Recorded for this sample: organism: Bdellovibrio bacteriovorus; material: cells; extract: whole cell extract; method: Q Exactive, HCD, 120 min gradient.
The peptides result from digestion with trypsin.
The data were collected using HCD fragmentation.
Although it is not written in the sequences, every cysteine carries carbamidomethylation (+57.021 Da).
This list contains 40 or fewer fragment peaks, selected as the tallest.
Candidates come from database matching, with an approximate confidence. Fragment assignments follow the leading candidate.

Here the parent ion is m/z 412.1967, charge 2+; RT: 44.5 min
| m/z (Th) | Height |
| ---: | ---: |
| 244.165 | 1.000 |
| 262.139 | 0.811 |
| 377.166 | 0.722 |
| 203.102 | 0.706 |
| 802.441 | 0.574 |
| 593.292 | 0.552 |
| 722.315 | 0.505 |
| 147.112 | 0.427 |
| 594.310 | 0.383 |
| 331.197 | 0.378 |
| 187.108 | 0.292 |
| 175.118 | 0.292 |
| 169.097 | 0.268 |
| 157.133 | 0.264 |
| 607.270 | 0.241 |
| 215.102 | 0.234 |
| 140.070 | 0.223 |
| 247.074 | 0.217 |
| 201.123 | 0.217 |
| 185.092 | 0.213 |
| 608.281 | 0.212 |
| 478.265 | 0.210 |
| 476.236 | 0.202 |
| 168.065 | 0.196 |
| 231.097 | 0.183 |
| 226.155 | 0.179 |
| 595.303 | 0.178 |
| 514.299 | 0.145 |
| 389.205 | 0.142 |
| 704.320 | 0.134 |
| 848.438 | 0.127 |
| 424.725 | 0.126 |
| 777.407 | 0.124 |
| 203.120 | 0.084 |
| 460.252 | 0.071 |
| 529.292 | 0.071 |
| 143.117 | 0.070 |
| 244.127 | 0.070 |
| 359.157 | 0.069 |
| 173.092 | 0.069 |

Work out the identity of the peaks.
y1 +K: 147.112
y2 +P: 244.165
y3 +S: 331.197
y4 +F: 478.265
y5 +D: 593.292
b2 +TE: 231.097
y2-H2O: 226.155
y4-H2O: 460.252
y6-H2O: 704.320
a2: 203.102

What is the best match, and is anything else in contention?
#1 TEDFSPK - 99%

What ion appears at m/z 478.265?
The peak at m/z 478.265 is assigned to y4, which represents the last 4 residues (FSPK), charge 1+.

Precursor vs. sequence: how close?
theoretical_mz=412.1953; error=+3.5 ppm.